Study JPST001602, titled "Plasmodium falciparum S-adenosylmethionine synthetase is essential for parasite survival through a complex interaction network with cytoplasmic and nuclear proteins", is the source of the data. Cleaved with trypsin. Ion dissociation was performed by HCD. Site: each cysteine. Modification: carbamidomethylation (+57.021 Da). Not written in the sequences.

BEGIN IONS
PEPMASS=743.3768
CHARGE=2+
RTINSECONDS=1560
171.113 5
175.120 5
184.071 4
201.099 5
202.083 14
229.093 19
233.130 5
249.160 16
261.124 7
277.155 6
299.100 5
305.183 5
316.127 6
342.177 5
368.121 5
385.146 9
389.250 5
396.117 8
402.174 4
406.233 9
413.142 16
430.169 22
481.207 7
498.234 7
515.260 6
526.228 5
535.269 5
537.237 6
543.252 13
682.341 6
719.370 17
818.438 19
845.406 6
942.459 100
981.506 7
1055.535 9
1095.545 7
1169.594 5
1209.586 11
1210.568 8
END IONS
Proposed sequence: YLNNYVTNDTLR
How sure: 90%
Chemical formula: C65H100N18O22
Cleavages seen: 7 of 11
Cleavage: one end was not made by the enzyme
Residues the ladder does not order: Y1-L2, T7-D9, T10-L11
Labelled peaks:
818.438  y(7)+
719.370  y(6)+
249.160  a(2)+
1209.586  y(10)+
1095.545  y(9)+
981.506  y(8)+
277.155  b(2)+
175.120  y(1)+
389.250  y(3)+
342.177  LNN internal